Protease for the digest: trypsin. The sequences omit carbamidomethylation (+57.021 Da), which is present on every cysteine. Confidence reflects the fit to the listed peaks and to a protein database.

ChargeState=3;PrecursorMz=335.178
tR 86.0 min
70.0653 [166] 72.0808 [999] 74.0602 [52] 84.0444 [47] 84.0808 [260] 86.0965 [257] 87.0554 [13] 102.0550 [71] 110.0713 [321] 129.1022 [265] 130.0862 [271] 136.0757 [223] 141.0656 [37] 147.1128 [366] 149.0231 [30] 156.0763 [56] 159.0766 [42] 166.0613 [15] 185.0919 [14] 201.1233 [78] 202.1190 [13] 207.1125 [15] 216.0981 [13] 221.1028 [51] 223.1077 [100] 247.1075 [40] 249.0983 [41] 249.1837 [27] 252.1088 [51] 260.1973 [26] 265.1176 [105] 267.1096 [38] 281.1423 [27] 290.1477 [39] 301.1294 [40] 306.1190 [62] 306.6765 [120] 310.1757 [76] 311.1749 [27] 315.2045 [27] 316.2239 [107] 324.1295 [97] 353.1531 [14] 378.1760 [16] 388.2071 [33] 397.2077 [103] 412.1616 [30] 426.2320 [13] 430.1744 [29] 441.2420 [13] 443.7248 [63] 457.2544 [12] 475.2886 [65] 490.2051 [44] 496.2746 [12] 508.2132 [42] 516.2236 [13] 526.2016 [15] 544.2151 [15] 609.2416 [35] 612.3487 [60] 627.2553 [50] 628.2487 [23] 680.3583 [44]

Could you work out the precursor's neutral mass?
Subtract 1.00728 from the m/z and multiply the result by 3: 1002.512 Da.

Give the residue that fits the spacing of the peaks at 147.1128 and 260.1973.
The peaks are 113.0845 apart, matching leucine or isoleucine (L/I) with residue mass 113.0841.

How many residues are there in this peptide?
8 amino acid residues.

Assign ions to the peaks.
- y1 +K, 147.1128
- y1²⁺, 74.0602
- y2 +I, 260.1973
- y4 +NT, 475.2886
- y5 +H, 612.3487
- y5²⁺, 306.6765
- y6²⁺ +Y, 388.2071
- y1-H2O, 129.1022
- y1-NH3, 130.0862
- y7-H2O²⁺, 443.7248
- a2, 201.1233
- int(NT), 216.0981
- int(HN), 252.1088
- int(YH), 301.1294
- int(EYH-H2O), 412.1616
- int(EYH), 430.1744
- int(YHNT), 516.2236
- int(EYHN), 544.2151
- imm. V, 72.0808
- imm. E-H2O, 84.0444
- imm. K-NH3, 84.0808
- imm. L/I, 86.0965
- imm. N, 87.0554
- imm. E, 102.0550
- imm. H, 110.0713
- imm. Y, 136.0757

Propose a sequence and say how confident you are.
* VEYHNTIK (confident)

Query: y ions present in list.
y1, y2, y4, y5 and y6.

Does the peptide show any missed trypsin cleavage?
It has none.

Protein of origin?
Type I restriction enzyme endonuclease subunit (hsdR_1, A0A7G1HS83, Helicobacter pylori), residues 487 to 494; the same sequence is also encoded elsewhere (other genes: 31).

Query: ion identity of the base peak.
m/z 72.0808 is imm. V: the immonium ion of valine.